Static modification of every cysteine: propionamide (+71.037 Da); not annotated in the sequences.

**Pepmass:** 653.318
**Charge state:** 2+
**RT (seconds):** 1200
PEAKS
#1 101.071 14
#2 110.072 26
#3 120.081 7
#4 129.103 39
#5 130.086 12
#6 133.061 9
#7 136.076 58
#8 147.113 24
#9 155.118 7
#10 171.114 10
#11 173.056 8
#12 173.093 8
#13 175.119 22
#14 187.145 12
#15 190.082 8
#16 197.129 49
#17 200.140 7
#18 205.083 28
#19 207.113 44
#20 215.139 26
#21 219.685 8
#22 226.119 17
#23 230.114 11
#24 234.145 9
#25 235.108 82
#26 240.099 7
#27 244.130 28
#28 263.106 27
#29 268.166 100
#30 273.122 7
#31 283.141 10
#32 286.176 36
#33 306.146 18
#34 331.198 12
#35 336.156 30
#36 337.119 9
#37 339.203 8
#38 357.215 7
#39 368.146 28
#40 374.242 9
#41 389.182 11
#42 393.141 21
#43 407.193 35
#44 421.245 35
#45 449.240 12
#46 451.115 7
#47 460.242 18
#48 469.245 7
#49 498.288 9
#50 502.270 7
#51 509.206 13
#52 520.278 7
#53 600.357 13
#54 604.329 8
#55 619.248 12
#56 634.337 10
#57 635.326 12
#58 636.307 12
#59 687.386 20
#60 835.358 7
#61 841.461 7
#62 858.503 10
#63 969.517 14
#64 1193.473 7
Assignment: KPQFVSPGQM(ox)GN (prob. 0.90)
Monoisotopic mass: 1304.6183 Da
Matched intensity: 11%
Cleavages seen: 6 of 11
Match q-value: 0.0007
Termini: one end was not made by the enzyme
Residues the ladder does not order: K1-V5, P7-G8
Identified fragments: 687.386 b6; 969.517 b9; 101.071 immonium Q; 600.357 b5; 619.248 y6; 133.061 y1; 337.119 y3; 173.056 y2-NH3; 190.082 y2; 120.081 immonium F; 273.122 y3-CH4SO; 841.461 b8

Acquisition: The proteins underwent trypsin digestion. The instrument was Q Exactive.